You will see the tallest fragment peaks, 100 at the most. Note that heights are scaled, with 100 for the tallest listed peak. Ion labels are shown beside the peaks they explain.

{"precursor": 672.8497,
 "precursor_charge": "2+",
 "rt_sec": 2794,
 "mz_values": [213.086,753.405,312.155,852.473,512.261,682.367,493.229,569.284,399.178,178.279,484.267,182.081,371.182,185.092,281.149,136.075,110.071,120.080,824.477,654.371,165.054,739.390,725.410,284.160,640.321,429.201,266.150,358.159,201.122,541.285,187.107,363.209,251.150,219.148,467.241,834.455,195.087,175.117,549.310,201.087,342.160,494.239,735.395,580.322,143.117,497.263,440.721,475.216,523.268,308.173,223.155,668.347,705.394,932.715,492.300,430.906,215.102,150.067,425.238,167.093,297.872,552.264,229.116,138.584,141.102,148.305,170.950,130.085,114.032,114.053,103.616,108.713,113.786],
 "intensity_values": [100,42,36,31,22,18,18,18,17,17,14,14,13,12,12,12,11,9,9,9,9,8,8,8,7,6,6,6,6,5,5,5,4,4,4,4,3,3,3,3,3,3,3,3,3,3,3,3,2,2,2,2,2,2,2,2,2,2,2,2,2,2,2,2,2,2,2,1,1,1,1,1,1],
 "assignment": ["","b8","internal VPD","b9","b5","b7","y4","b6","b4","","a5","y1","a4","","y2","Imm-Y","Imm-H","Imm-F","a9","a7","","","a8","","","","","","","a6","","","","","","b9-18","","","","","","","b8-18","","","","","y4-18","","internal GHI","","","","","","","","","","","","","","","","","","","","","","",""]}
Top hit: GFGHIGIAVPDVY
Posterior probability: 99%
Lower-ranked matches: nothing close
Elemental formula: C64H93N15O17
Calculated monoisotopic mass: 1343.6874 Da
Explained intensity: 54%
Bond coverage: 8 of 12
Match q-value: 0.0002
Protein's organism: Homo sapiens

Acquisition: Biological source: Homo sapiens. Sample conditions: material: conditioned medium; strain: follower subpopulation. Protease: trypsin. Acquisition details: instrument Thermo Orbitrap Fusion Lumos Tribrid, fragmentation HCD.